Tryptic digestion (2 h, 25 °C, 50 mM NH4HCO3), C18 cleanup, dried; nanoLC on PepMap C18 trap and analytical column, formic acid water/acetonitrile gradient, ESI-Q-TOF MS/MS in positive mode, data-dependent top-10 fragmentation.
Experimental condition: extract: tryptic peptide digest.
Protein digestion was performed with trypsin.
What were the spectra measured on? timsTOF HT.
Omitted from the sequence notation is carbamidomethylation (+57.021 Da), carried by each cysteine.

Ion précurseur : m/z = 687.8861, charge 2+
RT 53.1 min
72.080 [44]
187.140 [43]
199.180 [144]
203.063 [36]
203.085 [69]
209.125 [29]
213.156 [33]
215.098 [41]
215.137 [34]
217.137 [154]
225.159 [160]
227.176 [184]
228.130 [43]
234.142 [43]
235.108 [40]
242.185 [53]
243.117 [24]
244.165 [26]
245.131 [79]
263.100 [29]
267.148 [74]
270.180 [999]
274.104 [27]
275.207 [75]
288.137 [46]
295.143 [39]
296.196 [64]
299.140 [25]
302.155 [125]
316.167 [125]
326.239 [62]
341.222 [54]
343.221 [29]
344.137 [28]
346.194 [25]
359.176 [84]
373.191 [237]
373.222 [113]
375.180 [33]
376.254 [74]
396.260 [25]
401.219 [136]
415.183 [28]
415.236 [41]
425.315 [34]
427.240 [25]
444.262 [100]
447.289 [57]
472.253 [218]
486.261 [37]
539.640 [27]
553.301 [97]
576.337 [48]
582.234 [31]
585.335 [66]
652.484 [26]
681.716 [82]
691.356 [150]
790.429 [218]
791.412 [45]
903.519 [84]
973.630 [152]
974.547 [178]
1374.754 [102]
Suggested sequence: VGLMAIVDEATKK, probability 99%
Modified residues: none
Error: -0.9 ppm
Backbone bonds with an ion: 9 of 12
Protein match: Apolipoprotein A-I (APOA1, A0ABI7YH13)
Location: 300-312
Taxon: Felis catus
Order not shown by the fragments: V1-L3
Labelled peaks:
275.207 → y2
376.254 → y3
447.289 → y4
576.337 → y5
691.356 → y6
790.429 → y7
903.519 → y8
974.547 → y9
553.301 → y10++
270.180 → b3
401.219 → b4
472.253 → b5
585.335 → b6
242.185 → a3
444.262 → a5
1374.754 → prec
203.085 → int. MA
217.137 → int. LM-CO
245.131 → int. LM
302.155 → int. GLM
316.167 → int. LMA
373.191 → int. GLMA
415.183 → int. VDEA
415.236 → int. MAIV
72.080 → imm. V